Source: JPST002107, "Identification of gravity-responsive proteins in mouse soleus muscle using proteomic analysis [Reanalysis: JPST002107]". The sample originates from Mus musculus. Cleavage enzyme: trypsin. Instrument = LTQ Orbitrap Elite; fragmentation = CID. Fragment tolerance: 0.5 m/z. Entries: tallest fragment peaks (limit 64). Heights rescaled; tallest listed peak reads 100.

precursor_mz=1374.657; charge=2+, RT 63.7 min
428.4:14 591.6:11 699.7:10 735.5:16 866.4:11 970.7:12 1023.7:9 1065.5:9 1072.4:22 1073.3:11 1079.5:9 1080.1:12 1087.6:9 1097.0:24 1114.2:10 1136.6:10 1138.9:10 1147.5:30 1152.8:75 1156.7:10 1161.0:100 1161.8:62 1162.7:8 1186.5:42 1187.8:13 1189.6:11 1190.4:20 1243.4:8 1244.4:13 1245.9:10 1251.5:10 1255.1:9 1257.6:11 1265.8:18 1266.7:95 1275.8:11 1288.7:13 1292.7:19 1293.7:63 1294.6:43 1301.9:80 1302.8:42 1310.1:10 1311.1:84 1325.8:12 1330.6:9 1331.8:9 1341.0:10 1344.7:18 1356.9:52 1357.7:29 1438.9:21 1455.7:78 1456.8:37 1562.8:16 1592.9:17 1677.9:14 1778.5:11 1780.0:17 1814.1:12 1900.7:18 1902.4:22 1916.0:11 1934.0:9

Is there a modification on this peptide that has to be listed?
Yes. On the peptide: acetylation on the N-terminus.

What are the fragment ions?
y4 428.4, y5 591.6, y8 970.7, y9 1156.7, y10 1293.7, y13 1562.8, y16 1900.7, y20^2 1189.6, b9 1072.4, b10 1186.5, b11 1243.4, b13 1455.7, b14 1592.9, b15 1778.5, b16 1916.0, b18^2 1079.5, b19^2 1161.0, b22^2 1301.9, b9+i 1073.3, y10+i 1294.6, b13+i 1456.8

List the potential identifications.
(ac)-AKEWGYASHNGPDHWHELYPIAK
ID confidence: 95%

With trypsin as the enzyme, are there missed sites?
missed=1; after K2.

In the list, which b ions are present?
b9, b10, b11, b13, b14, b15, b16, b18, b19 and b22.

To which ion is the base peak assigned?
m/z 1161.0 is b19^2: the first 19 residues (AKEWGYASHNGPDHWHELY), charge 2+.

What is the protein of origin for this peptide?
Carbonic anhydrase 3 (Ca3, P16015), residues 2 to 24.